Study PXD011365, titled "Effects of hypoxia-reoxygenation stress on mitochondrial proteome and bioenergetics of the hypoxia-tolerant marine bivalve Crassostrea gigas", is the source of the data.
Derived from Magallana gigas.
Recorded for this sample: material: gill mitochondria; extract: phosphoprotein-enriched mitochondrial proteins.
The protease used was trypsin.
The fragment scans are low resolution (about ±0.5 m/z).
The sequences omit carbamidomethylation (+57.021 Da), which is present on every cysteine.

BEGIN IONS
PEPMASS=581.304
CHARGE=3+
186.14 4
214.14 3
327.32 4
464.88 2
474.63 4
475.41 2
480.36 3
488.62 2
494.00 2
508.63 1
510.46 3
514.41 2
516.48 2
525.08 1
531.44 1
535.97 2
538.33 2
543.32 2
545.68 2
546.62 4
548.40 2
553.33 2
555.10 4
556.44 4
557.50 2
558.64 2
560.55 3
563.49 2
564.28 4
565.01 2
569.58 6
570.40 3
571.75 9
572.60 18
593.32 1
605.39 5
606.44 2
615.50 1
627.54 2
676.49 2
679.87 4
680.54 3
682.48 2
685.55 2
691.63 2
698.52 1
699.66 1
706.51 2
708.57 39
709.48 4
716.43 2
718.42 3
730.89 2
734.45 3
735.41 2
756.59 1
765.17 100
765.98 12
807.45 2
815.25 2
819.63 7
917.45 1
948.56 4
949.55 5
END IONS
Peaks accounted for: y10++ (494.00), y13++ (679.87), y14++ (708.57), y15++ (765.17), b2 (214.14), b3 (327.32), b6 (627.54), b9++ (464.88), b11++ (571.75), b5-NH3 (553.33)
Top hit: NVLGWGEGDRGLVANGK - 99%
Matched intensity: 51%
Bonds covered: 7 of 16
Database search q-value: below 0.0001
Measured neutral mass: 1740.890 Da